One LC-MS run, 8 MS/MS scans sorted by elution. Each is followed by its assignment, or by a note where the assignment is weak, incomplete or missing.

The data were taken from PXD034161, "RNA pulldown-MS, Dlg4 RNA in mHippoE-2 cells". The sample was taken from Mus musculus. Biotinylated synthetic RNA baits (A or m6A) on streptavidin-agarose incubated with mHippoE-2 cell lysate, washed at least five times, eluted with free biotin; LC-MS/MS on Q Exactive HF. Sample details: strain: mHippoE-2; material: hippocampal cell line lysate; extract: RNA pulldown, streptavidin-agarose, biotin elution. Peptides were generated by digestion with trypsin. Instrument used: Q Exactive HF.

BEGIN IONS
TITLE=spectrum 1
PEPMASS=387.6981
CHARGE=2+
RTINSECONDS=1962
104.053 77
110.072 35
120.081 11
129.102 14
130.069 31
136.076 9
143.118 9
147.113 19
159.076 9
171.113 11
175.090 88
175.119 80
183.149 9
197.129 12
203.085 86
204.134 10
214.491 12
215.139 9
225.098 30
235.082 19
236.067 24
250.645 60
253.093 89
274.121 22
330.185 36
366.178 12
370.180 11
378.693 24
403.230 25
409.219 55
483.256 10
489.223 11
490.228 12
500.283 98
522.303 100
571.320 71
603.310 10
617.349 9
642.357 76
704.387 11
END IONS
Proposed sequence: unknown

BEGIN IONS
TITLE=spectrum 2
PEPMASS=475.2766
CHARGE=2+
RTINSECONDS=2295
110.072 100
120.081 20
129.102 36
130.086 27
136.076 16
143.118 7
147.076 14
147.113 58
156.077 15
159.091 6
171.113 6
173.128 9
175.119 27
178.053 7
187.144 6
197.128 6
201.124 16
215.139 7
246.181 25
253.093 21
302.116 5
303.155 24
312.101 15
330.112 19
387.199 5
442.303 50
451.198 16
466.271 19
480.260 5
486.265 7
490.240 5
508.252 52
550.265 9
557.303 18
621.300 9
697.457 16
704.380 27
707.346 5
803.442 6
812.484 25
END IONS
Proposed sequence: unassigned

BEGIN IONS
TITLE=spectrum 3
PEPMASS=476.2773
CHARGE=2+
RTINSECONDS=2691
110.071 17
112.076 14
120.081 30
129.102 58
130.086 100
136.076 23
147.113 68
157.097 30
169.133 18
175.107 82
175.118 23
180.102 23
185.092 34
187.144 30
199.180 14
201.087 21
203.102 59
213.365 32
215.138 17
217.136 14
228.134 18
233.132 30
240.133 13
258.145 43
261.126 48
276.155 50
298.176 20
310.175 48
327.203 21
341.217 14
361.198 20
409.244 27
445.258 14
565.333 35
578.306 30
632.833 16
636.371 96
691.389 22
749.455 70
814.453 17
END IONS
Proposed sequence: TITLNVYK [85%]
Fragment assignments: 129.10 = y1-18 | 130.09 = y1-17 | 136.08 = imm. Y | 147.11 = y1 | 187.14 = a2 | 215.14 = b2 | 298.18 = b3-18 | 310.18 = y2 | 327.20 = internal LNV | 409.24 = y3 | 636.37 = y5

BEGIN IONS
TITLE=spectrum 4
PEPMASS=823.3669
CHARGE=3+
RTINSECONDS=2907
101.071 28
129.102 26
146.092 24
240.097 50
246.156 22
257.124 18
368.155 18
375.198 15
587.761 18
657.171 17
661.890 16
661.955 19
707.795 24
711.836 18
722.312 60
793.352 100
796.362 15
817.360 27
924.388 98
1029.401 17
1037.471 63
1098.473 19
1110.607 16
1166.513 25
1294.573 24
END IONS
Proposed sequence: QQQQM(ox)EQEKQELMASMEEAR [99%]
Fragment assignments: 101.07 = a1 | 240.10 = b2-17 | 246.16 = y2 | 257.12 = b2 | 368.16 = b3-17 | 375.20 = y3 | 587.76 = b9^2 | 707.80 = b11-17^2 | 711.84 = y12^2 | 722.31 = y6 | 793.35 = y7 | 817.36 = prec-18^3 | 924.39 = y8 | 1029.40 = b8-17 | 1037.47 = y9 | 1166.51 = y10 | 1294.57 = y11

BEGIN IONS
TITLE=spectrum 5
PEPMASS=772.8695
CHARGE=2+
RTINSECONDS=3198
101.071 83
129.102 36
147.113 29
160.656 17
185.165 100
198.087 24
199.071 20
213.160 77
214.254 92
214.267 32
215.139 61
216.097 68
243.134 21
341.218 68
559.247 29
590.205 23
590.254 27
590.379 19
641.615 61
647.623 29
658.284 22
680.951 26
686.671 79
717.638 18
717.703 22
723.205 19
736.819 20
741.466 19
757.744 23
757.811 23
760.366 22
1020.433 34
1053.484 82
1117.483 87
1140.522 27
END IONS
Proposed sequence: no confident match

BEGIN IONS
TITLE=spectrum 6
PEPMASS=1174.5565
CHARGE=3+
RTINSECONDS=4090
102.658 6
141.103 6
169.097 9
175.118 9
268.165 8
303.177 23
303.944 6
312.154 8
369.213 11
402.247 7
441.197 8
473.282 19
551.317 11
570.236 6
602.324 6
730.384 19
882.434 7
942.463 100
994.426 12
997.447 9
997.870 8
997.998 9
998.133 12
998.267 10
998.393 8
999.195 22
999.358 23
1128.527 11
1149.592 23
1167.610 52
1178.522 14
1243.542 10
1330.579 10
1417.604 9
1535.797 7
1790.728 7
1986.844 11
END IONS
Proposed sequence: GPSPLVTM(ox)TPAVPAVTPVDEESSDGEPDQEAVQR [90%]
Fragment assignments: 141.10 = internal PA-28 | 169.10 = internal PA | 175.12 = y1 | 268.17 = internal PAV | 303.18 = y2 | 312.15 = internal PVD | 369.21 = internal TPAV | 402.25 = y3 | 441.20 = internal PVDE | 473.28 = y4 | 551.32 = b6 | 570.24 = internal PVDEE | 602.32 = y5 | 730.38 = y6 | 882.43 = b9-18 | 942.46 = y8 | 1128.53 = y10 | 1149.59 = b12-18 | 1167.61 = b12 | 1243.54 = y11 | 1330.58 = y12 | 1417.60 = y13 | 1535.80 = b16 | 1790.73 = y16 | 1986.84 = y18

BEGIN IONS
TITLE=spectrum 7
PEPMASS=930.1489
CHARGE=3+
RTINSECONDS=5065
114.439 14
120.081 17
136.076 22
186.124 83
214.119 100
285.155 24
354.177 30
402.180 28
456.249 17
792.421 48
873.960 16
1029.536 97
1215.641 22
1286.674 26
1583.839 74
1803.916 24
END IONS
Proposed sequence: no confident match

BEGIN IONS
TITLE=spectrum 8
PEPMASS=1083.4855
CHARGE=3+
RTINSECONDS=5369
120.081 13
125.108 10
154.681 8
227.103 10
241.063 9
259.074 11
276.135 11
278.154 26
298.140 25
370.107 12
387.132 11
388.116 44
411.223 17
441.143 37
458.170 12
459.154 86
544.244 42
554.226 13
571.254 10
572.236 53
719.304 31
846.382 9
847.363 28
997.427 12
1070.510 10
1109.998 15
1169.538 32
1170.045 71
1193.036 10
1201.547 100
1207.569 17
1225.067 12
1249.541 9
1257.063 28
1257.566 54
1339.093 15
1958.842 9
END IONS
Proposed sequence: none found